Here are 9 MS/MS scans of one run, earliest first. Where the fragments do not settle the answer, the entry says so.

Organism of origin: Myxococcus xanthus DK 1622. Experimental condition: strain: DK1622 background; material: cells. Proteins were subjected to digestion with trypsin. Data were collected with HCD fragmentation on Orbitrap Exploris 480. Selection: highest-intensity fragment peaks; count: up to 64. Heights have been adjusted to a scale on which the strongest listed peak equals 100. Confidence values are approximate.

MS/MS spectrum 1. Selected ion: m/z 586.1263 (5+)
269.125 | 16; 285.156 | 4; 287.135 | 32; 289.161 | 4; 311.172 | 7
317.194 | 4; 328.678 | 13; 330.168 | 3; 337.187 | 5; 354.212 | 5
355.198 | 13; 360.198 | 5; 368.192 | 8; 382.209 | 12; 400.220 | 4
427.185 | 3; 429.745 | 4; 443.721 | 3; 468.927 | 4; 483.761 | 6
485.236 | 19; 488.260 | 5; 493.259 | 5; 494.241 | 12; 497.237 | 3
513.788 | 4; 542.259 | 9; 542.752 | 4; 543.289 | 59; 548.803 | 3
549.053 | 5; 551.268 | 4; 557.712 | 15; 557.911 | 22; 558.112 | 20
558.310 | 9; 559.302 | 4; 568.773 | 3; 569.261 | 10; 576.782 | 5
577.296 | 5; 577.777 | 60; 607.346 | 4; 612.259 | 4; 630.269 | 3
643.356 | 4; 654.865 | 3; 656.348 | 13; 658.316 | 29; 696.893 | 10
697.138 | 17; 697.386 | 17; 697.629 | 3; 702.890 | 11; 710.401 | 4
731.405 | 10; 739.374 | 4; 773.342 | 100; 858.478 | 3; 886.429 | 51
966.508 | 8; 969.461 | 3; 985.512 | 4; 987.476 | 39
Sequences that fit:
  AAPAAQPKPPAPAPEKPAAAKPAAAPAQAGGR	good, 90%
Peak labels: 557.911 is y30^5 M+1 | 558.112 is y30^5 M+2 | 557.712 is y30^5 | 656.348 is y7+ | 328.678 is y7++ | 382.209 is b5+ | 702.890 is y16++ | 731.405 is y24+++ | 558.310 is y30^5 M+3 | 966.508 is y11+ | 311.172 is b4+ | 483.761 is y11++ | 488.260 is y5+ | 354.212 is a5+ | 360.198 is y4+ | 559.302 is y6+ | 468.927 is y16+++ | 710.401 is b23+++ | 289.161 is y3+

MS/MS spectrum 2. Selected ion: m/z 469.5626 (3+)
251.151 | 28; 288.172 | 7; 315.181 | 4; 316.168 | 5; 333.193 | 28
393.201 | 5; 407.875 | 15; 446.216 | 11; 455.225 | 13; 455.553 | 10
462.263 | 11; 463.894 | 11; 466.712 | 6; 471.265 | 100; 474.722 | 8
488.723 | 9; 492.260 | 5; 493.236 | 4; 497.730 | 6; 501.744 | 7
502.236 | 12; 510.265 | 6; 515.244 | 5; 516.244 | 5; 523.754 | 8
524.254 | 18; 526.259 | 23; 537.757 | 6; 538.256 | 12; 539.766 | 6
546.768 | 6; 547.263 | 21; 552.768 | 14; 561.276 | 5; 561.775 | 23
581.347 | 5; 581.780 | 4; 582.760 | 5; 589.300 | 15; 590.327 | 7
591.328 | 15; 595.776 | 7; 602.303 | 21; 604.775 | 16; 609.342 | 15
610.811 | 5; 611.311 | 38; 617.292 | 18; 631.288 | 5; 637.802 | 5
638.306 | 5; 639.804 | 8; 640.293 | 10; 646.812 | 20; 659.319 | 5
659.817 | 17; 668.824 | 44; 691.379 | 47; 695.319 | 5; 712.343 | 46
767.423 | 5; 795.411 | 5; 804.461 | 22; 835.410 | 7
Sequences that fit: unidentified

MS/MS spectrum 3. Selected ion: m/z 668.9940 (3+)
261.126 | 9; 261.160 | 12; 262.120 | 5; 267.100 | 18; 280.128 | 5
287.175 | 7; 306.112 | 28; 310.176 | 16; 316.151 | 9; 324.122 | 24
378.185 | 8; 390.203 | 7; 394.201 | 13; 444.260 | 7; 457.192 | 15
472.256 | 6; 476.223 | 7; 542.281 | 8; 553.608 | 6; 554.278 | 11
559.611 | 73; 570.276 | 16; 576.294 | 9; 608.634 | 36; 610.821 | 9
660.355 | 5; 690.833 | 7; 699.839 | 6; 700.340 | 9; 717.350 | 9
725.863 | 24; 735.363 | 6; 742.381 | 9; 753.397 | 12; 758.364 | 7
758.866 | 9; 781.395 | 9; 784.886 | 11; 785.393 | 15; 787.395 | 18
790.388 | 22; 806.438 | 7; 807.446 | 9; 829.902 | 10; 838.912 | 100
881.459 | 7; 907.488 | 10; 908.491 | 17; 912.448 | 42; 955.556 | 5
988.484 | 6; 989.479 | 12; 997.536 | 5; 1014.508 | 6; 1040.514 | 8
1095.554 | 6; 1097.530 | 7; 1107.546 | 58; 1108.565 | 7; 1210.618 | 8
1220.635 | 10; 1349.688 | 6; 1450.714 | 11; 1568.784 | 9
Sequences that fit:
  FGGPIGDVRDPETGLGIGTM[Oxidation]	good, 90%
Peak labels: 306.112 is y3-H2O+ | 324.122 is y3+ | 267.100 is y2+ | 785.393 is b16++ M+1 | 784.886 is b16++ | 700.340 is b14++ M+1 | 758.866 is y15-NH3++ | 1568.784 is b16+ | 444.260 is a5+ | 690.833 is b14-H2O++ | 758.364 is y15-H2O++ | 881.459 is b9-H2O+ | 476.223 is y5-H2O+ | 699.839 is b14++ | 1014.508 is b10+ | 472.256 is b5+ | 262.120 is b3+

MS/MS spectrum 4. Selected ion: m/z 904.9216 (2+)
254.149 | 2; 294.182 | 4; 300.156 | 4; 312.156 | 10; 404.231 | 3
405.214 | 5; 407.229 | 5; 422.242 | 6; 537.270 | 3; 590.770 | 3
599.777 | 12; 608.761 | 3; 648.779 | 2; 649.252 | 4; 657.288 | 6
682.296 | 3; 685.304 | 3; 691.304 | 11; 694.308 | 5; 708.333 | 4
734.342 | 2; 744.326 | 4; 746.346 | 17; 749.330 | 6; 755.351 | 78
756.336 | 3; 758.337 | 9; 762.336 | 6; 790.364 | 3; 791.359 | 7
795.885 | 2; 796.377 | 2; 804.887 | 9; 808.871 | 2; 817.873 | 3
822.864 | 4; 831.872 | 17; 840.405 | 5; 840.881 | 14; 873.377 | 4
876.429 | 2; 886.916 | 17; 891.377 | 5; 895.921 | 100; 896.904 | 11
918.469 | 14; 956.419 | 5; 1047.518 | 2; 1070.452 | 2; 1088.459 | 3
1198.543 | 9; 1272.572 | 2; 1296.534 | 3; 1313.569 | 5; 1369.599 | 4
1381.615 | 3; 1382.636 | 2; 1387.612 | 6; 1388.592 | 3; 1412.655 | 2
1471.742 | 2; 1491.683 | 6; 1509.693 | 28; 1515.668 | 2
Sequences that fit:
  EAVPVDLEPLGNDQFK with a calcium ion in place of two protons (+37.947 Da) (unlocalised)	good, 90%
Peak labels: 895.921 is precursor-H2O++ | 755.351 is y13++ | 1509.693 is y13+ | 746.346 is y13-H2O++ | 918.469 is y8+ | 691.304 is y6-NH3+ | 804.887 is y14++ | 1491.683 is y13-H2O+ | 657.288 is y11++ | 1387.612 is b13+ | 422.242 is y3+ | 762.336 is b7+ | 1313.569 is y11+ | 405.214 is y3-NH3+ | 840.405 is y15++ | 891.377 is b8+ | 300.156 is b3+ | 294.182 is y2+ | 649.252 is b6+ | 873.377 is b8-H2O+ | 708.333 is y6+ | 744.326 is b7-H2O+ | 1369.599 is b13-H2O+ | 537.270 is y4+ | 404.231 is y3-H2O+ | 1296.534 is y11-NH3+ | 795.885 is y14-H2O++ | 1412.655 is y12+ | 1047.518 is y9+ | 1272.572 is b12+ | 734.342 is a7+ | 648.779 is y11-NH3++ | 796.377 is y14-NH3++ | 1515.668 is b14+

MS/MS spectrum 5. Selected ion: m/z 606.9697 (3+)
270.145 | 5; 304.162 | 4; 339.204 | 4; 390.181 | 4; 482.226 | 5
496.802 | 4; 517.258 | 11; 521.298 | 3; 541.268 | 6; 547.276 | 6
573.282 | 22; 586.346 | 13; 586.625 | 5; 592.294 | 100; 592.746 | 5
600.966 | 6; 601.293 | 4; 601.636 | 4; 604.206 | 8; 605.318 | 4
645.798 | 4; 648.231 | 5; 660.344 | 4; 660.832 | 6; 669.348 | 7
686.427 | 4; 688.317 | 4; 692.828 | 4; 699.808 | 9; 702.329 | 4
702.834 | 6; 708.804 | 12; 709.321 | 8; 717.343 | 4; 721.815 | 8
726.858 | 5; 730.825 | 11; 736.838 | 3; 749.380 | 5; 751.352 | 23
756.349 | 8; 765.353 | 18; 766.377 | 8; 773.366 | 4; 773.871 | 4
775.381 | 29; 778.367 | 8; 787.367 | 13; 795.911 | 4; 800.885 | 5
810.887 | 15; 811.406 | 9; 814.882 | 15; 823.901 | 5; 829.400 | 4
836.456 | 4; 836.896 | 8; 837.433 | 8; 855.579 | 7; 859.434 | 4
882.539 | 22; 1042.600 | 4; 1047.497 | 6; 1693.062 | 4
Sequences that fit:
  TPAPDQPPFVEVGSIVK plus a calcium ion in place of two protons (+37.947 Da), site not determined	tentative, 40%
  other	tentative, 60%
Peak labels: 775.381 is y14++ | 751.352 is y7-H2O+ | 810.887 is y15++ | 787.367 is b8-NH3+ | 517.258 is y14+++ | 766.377 is y14-H2O++ | 669.348 is y12++ | 660.832 is y12-NH3++ | 600.966 is precursor-H2O+++ | 482.226 is b5+ | 270.145 is b3+ | 726.858 is y13++ | 601.293 is precursor-NH3+++ | 859.434 is y16++ | 660.344 is y12-H2O++ | 605.318 is y11++

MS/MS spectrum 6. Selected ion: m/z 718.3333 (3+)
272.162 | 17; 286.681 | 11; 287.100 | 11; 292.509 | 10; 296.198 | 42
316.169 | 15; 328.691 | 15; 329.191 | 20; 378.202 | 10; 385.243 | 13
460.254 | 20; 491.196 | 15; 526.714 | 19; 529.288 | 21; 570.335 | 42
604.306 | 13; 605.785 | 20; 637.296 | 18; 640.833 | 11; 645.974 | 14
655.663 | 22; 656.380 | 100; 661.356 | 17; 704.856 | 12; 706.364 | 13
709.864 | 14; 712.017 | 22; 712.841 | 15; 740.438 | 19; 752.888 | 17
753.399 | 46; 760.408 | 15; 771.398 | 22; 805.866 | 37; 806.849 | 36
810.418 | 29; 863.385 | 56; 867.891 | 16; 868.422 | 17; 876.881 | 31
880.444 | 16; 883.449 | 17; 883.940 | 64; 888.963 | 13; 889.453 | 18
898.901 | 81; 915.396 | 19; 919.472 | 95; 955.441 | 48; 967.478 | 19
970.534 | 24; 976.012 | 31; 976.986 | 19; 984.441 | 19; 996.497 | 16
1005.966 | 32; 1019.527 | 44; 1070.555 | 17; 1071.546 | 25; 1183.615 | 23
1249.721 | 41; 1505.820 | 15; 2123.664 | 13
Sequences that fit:
  AATLADADVDAMTEGLPQGLR plus a calcium ion in place of two protons (+37.947 Da), site not determined	tentative, 40%
  other	tentative, 60%
Peak labels: 898.901 is y17++ | 863.385 is y16++ | 955.441 is y18++ | 570.335 is y5+ | 805.866 is y15++ | 1005.966 is y19++ | 810.418 is b9-H2O+ | 970.534 is y9+ | 740.438 is y7+ | 637.296 is y18+++ | 712.841 is y13++

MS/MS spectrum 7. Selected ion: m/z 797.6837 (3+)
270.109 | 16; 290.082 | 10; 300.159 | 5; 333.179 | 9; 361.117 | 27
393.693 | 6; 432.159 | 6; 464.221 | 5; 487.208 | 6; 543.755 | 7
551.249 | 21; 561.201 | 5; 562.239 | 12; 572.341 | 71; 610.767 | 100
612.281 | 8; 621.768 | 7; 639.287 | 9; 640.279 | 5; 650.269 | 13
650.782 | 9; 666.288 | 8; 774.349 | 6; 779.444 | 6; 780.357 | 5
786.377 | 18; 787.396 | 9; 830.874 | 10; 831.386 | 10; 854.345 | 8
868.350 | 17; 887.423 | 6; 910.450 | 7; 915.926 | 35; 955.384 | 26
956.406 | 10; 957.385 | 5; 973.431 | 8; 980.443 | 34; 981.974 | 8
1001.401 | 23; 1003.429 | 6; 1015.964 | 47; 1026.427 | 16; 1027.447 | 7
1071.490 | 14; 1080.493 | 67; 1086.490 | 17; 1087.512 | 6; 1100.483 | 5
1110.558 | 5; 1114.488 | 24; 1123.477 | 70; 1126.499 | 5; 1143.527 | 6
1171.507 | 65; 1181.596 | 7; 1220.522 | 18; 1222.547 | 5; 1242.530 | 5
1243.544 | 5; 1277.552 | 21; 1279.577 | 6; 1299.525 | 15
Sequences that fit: no reliable match

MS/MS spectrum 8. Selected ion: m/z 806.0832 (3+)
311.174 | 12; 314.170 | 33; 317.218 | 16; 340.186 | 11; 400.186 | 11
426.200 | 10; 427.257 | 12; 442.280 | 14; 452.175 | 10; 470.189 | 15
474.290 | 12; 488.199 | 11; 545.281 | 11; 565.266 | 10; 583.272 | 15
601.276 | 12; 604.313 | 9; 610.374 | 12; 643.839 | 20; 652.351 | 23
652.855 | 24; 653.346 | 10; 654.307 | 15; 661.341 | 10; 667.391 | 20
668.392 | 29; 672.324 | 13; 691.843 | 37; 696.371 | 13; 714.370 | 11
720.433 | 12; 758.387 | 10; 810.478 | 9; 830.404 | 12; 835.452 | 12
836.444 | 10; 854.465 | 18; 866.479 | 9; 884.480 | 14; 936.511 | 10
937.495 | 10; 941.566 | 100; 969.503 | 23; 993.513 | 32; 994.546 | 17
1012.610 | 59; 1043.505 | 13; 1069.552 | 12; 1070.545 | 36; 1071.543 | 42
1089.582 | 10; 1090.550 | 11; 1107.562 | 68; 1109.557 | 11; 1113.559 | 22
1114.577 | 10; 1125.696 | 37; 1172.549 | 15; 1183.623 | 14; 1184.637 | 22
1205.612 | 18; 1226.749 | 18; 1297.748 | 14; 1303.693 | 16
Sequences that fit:
  GLGQSTAVGIGGDPVNGTDFVDVLK	good, 90%
Peak labels: 1107.562 is y10+ | 314.170 is int(VDV) | 993.513 is y9+ | 652.855 is y12++ M+1 | 652.351 is y12++ | 1113.559 is b13+ | 643.839 is y12-NH3++ | 1303.693 is y12+ | 884.480 is b10+ | 696.371 is b8-H2O+ | 720.433 is y6+ | 835.452 is y7+ | 474.290 is y4+ | 714.370 is b8+ | 1090.550 is y10-NH3+ | 545.281 is y10-H2O++ | 936.511 is y8+ | 1114.577 is y23-H2O++ | 426.200 is b5-NH3+ | 866.479 is b10-H2O+

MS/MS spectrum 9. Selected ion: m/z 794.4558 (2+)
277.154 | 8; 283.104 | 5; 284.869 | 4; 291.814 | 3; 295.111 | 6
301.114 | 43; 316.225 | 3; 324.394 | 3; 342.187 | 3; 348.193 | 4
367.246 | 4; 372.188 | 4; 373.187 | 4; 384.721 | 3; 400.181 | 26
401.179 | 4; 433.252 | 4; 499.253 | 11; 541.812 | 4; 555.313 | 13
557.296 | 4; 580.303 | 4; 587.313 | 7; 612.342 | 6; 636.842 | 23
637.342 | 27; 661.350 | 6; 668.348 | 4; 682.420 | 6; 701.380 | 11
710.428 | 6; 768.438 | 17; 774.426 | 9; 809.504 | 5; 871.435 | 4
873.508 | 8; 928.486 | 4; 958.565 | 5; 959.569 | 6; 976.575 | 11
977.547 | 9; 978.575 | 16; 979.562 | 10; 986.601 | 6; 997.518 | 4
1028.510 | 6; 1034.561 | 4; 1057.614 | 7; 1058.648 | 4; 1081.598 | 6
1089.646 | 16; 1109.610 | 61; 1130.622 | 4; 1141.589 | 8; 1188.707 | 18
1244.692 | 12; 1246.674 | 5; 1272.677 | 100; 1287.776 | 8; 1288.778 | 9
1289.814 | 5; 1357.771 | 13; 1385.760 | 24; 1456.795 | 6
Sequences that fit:
  DGQVVIRPIMYIAL	good, 90%
Peak labels: 1272.677 is b11+ | 1109.610 is b10+ | 301.114 is b3+ | 637.342 is b11++ M+1 | 400.181 is b4+ | 1385.760 is b12+ | 636.842 is b11++ | 1188.707 is y10+ | 768.438 is b7+ | 1089.646 is y9+ | 978.575 is b9+ | 555.313 is b10++ | 1357.771 is a12+ | 976.575 is y8+ | 499.253 is b5+ | 1288.778 is y11+ M+1 | 1287.776 is y11+ | 277.154 is int(YI) | 612.342 is b6+ | 1456.795 is b13+ | 295.111 is int(MY) | 283.104 is b3-H2O+ | 433.252 is b8++ | 348.193 is int(YIA) | 372.188 is a4+ | 367.246 is int(IRP) | 342.187 is int(PIM) | 316.225 is y3+ | 384.721 is b7++